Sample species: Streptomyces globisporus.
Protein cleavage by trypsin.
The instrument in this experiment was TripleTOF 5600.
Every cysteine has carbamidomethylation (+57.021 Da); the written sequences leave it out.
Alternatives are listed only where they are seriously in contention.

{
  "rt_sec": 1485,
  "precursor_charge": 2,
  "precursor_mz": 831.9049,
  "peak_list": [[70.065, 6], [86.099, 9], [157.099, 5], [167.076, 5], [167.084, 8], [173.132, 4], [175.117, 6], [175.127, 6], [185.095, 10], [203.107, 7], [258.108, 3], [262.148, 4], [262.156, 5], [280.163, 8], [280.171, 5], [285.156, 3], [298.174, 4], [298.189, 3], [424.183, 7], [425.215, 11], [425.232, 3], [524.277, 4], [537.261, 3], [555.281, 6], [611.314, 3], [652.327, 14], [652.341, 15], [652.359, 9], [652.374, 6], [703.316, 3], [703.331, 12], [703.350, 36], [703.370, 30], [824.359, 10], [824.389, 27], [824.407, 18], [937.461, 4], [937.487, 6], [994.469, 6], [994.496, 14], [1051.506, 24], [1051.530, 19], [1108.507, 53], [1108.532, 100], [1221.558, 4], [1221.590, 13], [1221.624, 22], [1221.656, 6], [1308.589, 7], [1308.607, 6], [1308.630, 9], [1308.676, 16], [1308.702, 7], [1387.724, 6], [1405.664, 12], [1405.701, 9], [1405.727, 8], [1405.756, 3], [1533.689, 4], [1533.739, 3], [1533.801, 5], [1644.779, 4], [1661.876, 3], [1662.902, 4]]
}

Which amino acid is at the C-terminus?
Arginine (R)

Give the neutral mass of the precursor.
Neutral mass = 2 × (m/z − 1.00728) = 1661.795 Da.

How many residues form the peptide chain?
17 residues in total.

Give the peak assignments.
70.065: Imm-P, 86.099: Imm-L/I, 175.117: y1, 258.108: b3, 262.148: y2, 280.163: internal PSL-H2O, 285.156: internal LGGG, 298.174: internal PSL, 424.183: b5-H2O, 425.215: y3, 524.277: y4, 537.261: b6-H2O, 555.281: b6, 611.314: y12^2+, 652.341: y5, 703.350: y14^2+, 824.389: y7, 937.461: y8, 994.496: y9, 1051.506: y10, 1108.532: y11, 1221.590: b14-NH3, 1221.624: y12, 1308.676: y13, 1387.724: y14-H2O, 1405.701: y14

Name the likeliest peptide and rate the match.
AGEPSLGGGLGDQVYSR, probability 99%

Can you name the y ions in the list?
y1, y2, y3, y4, y5, y7, y8, y9, y10, y11, y12, y13 and y14.

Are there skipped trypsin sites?
The peptide contains none.